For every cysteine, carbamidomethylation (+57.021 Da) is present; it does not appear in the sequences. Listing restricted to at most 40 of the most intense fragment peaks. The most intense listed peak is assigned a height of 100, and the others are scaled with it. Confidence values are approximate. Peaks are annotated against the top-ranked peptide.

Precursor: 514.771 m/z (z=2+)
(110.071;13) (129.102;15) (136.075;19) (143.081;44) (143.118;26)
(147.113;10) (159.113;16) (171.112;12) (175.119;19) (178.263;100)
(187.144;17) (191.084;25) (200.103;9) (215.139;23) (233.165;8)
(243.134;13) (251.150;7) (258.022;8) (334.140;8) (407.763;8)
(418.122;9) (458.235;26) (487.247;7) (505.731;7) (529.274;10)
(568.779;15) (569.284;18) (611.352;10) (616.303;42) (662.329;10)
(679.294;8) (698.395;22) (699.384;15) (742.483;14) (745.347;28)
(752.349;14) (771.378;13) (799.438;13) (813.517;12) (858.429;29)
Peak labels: 175.12 y1+ +R, 458.24 y4+ +PAD, 529.27 y5+ +A, 616.30 y6+ +S, 745.35 y7+ +E, 858.43 y8+ +L, 171.11 b2+ +AV, 143.12 a2+
Suggested sequence: AVLESAPADR
Estimated probability: 0.99
Also possible: n/a
PTMs: none
Monoisotopic mass: 1027.5298 Da
Bonds covered: 6 of 9
From protein: Ras protein specific guanine nucleotide releasing factor 2 (RASGRF2, A0A096MMY2)
Protein positions: 824-833
Stretches of unproven order: A1-V2, P7-D9

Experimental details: Experimental condition: organism: Papio (baboon). Enzyme: trypsin. Setup: Orbitrap Fusion Lumos, HCD.